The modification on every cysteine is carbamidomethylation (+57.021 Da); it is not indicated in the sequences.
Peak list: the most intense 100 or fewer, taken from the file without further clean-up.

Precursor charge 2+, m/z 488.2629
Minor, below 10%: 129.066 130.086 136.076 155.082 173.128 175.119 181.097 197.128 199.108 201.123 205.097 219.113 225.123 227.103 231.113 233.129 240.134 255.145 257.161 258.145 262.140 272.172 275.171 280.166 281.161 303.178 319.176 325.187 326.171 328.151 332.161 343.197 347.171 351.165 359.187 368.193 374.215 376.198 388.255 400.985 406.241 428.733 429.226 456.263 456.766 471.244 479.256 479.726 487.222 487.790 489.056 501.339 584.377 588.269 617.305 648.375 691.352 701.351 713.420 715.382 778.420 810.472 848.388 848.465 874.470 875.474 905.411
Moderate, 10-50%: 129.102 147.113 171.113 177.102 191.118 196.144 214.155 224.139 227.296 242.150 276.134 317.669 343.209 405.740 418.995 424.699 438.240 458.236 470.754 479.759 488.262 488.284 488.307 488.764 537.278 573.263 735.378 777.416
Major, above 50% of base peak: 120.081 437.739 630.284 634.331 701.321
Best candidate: TPEM(ox)IIQK, probability 99%
Mods: oxidation on M4; Chemical formula: C42H74N10O14S; Theoretical neutral mass: 974.5107 Da; Precursor error: +0.6 ppm; Matched intensity: 22%; Backbone bonds with an ion: 7 of 7; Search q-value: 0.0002; Protein match: Neuroblast differentiation-associated protein AHNAK (AHNAK, Q09666); Location: 490-497; Measured neutral mass: 974.511 Da; Stretches of unproven order: none
Identified fragments:
  147.11 y1
  275.17 y2
  388.26 y3
  501.34 y4
  648.38 y5
  777.42 y6
  874.47 y7
  437.74 y7^2
  199.11 b2
  328.15 b3
  588.27 b5
  701.35 b6
  129.10 y1-H2O
  130.09 y1-NH3
  257.16 y2-H2O
  258.15 y2-NH3
  584.38 y5-CH4SO
  713.42 y6-CH4SO
  810.47 y7-CH4SO
  405.74 y7-CH4SO^2
  428.73 y7-H2O^2
  429.23 y7-NH3^2
  181.10 b2-H2O
  171.11 a2
  456.26 prec-CH4SO^2
  479.26 prec-H2O^2
  488.26 prec^2
  406.24 y7-CH4SO^2 isotope
  438.24 y7^2 isotope
  456.77 prec-CH4SO^2 isotope
  488.76 prec^2 isotope
  778.42 y6 isotope
  875.47 y7 isotope

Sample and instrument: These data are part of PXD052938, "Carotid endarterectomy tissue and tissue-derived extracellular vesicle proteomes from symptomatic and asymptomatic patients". Derived from Homo sapiens. Enzymatic digestion was performed using trypsin. Setup: Orbitrap Exploris 480, HCD.